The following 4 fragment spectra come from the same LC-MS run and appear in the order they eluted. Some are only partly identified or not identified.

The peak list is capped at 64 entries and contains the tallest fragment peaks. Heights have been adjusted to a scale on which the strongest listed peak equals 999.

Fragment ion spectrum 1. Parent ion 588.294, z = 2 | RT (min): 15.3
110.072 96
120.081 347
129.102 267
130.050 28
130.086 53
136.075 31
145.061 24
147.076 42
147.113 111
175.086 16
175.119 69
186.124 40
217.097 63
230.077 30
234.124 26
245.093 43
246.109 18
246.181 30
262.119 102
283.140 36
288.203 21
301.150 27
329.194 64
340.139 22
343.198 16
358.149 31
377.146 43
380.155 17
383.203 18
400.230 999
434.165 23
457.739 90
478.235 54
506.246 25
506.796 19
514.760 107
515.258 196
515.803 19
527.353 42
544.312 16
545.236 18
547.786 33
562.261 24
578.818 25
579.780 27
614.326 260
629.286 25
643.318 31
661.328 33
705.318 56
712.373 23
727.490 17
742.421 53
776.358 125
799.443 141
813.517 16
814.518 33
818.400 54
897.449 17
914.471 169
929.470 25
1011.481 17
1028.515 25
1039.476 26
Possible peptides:
#1 FNDGKVDPAGR: 0.99
Monoisotopic mass: 1174.5731 Da | Intensity explained: 68% | Cleavages seen: 8 of 10
Ion assignments:
110.072 96 ?
120.081 347 immonium F
129.102 267 ?
130.050 28 ?
130.086 53 ?
136.075 31 ?
145.061 24 ?
147.076 42 ?
147.113 111 ?
175.086 16 ?
175.119 69 y1
186.124 40 GK internal
217.097 63 ?
230.077 30 ND internal
234.124 26 a2
245.093 43 b2-NH3
246.109 18 ?
246.181 30 ?
262.119 102 b2
283.140 36 ?
288.203 21 ?
301.150 27 DGK internal
329.194 64 ?
340.139 22 ?
343.198 16 KVD internal
358.149 31 ?
377.146 43 b3
380.155 17 ?
383.203 18 y4-NH3
400.230 999 y4
434.165 23 b4
457.739 90 y9++
478.235 54 ?
506.246 25 y10-NH3++
506.796 19 ?
514.760 107 y10++
515.258 196 y5
515.803 19 ?
527.353 42 ?
544.312 16 ?
545.236 18 b5-NH3
547.786 33 ?
562.261 24 b5
578.818 25 ?
579.780 27 p-NH3++
614.326 260 y6
629.286 25 ?
643.318 31 b6-H2O
661.328 33 b6
705.318 56 ?
712.373 23 ?
727.490 17 ?
742.421 53 y7
776.358 125 b7
799.443 141 y8
813.517 16 ?
814.518 33 ?
818.400 54 ?
897.449 17 y9-NH3
914.471 169 y9
929.470 25 ?
1011.481 17 y10-NH3
1028.515 25 y10
1039.476 26 ?

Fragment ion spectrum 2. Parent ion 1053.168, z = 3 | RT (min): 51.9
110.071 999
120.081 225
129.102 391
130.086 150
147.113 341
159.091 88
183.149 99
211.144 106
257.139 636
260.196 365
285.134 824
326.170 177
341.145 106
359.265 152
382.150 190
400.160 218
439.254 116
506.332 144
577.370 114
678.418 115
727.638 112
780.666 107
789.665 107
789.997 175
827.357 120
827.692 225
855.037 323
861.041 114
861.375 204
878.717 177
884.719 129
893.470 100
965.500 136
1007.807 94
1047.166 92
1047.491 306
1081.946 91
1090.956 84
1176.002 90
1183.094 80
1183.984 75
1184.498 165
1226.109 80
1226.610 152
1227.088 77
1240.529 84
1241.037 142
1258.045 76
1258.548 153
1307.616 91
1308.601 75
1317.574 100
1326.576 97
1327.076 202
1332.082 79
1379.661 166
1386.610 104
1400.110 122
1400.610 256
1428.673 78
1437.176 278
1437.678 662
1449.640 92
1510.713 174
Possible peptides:
#1 HFDGSYSTFGEHRGNSEGNTWLTAFVLK: 0.99
Monoisotopic mass: 3156.4690 Da | Intensity explained: 70% | Cleavages seen: 13 of 27
Ion assignments:
110.071 999 immonium H
120.081 225 immonium F
129.102 391 y1-H2O
130.086 150 y1-NH3
147.113 341 y1
159.091 88 immonium W
183.149 99 ?
211.144 106 ?
257.139 636 a2
260.196 365 y2
285.134 824 b2
326.170 177 ?
341.145 106 ?
359.265 152 y3
382.150 190 b3-H2O
400.160 218 b3
439.254 116 ?
506.332 144 y4
577.370 114 y5
678.418 115 y6
727.638 112 ?
780.666 107 ?
789.665 107 ?
789.997 175 ?
827.357 120 ?
827.692 225 ?
855.037 323 ?
861.041 114 ?
861.375 204 ?
878.717 177 ?
884.719 129 ?
893.470 100 ?
965.500 136 y17++
1007.807 94 ?
1047.166 92 p-H2O+++
1047.491 306 p-NH3+++
1081.946 91 b20-H2O++
1090.956 84 b20++
1176.002 90 ?
1183.094 80 ?
1183.984 75 b21++
1184.498 165 ?
1226.109 80 y22++
1226.610 152 y22++ isotope
1227.088 77 ?
1240.529 84 b22++
1241.037 142 b22++ isotope
1258.045 76 ?
1258.548 153 ?
1307.616 91 ?
1308.601 75 ?
1317.574 100 b24-H2O++
1326.576 97 b24++
1327.076 202 b24++ isotope
1332.082 79 ?
1379.661 166 y25++
1386.610 104 ?
1400.110 122 b25++
1400.610 256 b25++ isotope
1428.673 78 y26-NH3++
1437.176 278 y26++
1437.678 662 y26++ isotope
1449.640 92 b26++
1510.713 174 y27++

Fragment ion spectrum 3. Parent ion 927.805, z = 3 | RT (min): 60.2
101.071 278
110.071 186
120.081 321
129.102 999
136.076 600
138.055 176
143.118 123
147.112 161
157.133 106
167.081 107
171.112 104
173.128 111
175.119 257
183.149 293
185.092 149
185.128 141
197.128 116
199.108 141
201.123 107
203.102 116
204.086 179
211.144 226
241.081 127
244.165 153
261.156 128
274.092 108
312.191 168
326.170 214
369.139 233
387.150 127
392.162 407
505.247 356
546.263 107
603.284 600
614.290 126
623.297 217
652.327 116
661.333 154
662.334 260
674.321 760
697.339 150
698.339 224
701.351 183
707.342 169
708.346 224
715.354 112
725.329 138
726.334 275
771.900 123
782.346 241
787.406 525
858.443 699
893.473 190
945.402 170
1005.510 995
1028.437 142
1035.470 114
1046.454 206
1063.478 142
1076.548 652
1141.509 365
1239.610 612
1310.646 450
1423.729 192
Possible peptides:
#1 EGSQGSHVYTKALLAYAFALAGNQER: 0.99
Monoisotopic mass: 2780.3882 Da | Intensity explained: 52% | Cleavages seen: 15 of 25
Ion assignments:
101.071 278 immonium Q
110.071 186 immonium H
120.081 321 immonium F
129.102 999 ?
136.076 600 immonium Y
138.055 176 ?
143.118 123 ?
147.112 161 ?
157.133 106 AL-CO internal
167.081 107 ?
171.112 104 ?
173.128 111 ?
175.119 257 y1
183.149 293 ?
185.092 149 ?
185.128 141 AL internal
197.128 116 ?
199.108 141 ?
201.123 107 ?
203.102 116 ?
204.086 179 ?
211.144 226 ?
241.081 127 ?
244.165 153 ?
261.156 128 ?
274.092 108 ?
312.191 168 ?
326.170 214 ?
369.139 233 ?
387.150 127 ?
392.162 407 ?
505.247 356 ?
546.263 107 y4
603.284 600 y5
614.290 126 b12-H2O++
623.297 217 b12++
652.327 116 ?
661.333 154 ?
662.334 260 ?
674.321 760 y6
697.339 150 ?
698.339 224 ?
701.351 183 ?
707.342 169 ?
708.346 224 ?
715.354 112 ?
725.329 138 ?
726.334 275 ?
771.900 123 b15++
782.346 241 b8
787.406 525 y7
858.443 699 y8
893.473 190 ?
945.402 170 b9
1005.510 995 y9
1028.437 142 b10-H2O
1035.470 114 ?
1046.454 206 b10
1063.478 142 ?
1076.548 652 y10
1141.509 365 ?
1239.610 612 y11
1310.646 450 y12
1423.729 192 y13

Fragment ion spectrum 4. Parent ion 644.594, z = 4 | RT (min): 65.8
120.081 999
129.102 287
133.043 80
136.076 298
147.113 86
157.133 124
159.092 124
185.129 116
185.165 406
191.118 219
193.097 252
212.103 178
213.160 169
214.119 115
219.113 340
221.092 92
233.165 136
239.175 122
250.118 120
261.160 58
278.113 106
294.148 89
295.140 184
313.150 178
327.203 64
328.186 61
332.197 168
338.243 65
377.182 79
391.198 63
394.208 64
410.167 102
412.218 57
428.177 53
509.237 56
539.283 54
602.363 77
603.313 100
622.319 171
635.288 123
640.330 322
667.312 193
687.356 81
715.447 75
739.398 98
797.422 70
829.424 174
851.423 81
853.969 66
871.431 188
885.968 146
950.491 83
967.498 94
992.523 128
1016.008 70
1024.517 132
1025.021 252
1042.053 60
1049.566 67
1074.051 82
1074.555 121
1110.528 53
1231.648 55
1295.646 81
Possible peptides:
#1 GYIFIDEAHITEALTWLAQKQK: 0.60
Ion assignments:
120.081 999 immonium F
129.102 287 y1-H2O
133.043 80 ?
136.076 298 immonium Y
147.113 86 y1
157.133 124 ?
159.092 124 immonium W
185.129 116 ?
185.165 406 ?
191.118 219 ?
193.097 252 a2
212.103 178 ?
213.160 169 ?
214.119 115 ?
219.113 340 ?
221.092 92 b2
233.165 136 ?
239.175 122 ?
250.118 120 ?
261.160 58 ?
278.113 106 ?
294.148 89 ?
295.140 184 ?
313.150 178 ?
327.203 64 ?
328.186 61 ?
332.197 168 ?
338.243 65 ?
377.182 79 ?
391.198 63 ?
394.208 64 ?
410.167 102 ?
412.218 57 ?
428.177 53 ?
509.237 56 ?
539.283 54 ?
602.363 77 y5
603.313 100 ?
622.319 171 ?
635.288 123 ?
640.330 322 p-NH3++++
667.312 193 ?
687.356 81 ?
715.447 75 y6
739.398 98 ?
797.422 70 ?
829.424 174 ?
851.423 81 ?
853.969 66 ?
871.431 188 ?
885.968 146 ?
950.491 83 ?
967.498 94 ?
992.523 128 ?
1016.008 70 ?
1024.517 132 ?
1025.021 252 ?
1042.053 60 ?
1049.566 67 ?
1074.051 82 ?
1074.555 121 ?
1110.528 53 ?
1231.648 55 ?
1295.646 81 ?
Probably mixed in: VLDPNTVFALVNYISFKGKWEKPFEM[Oxidation]K/5 at m/z 644.14, with b2 213.16, y2 294.15, b3 328.19, b5 539.28, y5 667.31, b7 739.40, y8 1110.53, y10 1295.65

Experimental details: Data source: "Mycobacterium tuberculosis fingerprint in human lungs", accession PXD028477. Organisms in this study: Homo sapiens and Mycobacterium tuberculosis H37Rv. Proof-of-concept study testing whether pulmonary tuberculosis can be diagnosed from exhaled breath condensate (EBC) by detecting Mycobacterium tuberculosis lipids, lipoarabinomannan and proteins. Label-free proteomics compared individual EBCs from smear-positive adult TB patients and culture- or smear-positive children with healthy adults, healthy children and adults with bacterial pneumonia, and followed some children during anti-TB treatment. Sample conditions: material: exhaled breath condensate; extract: total protein, trypsin digest. Proteins were digested with trypsin. The instrument used was Q Exactive HF-X.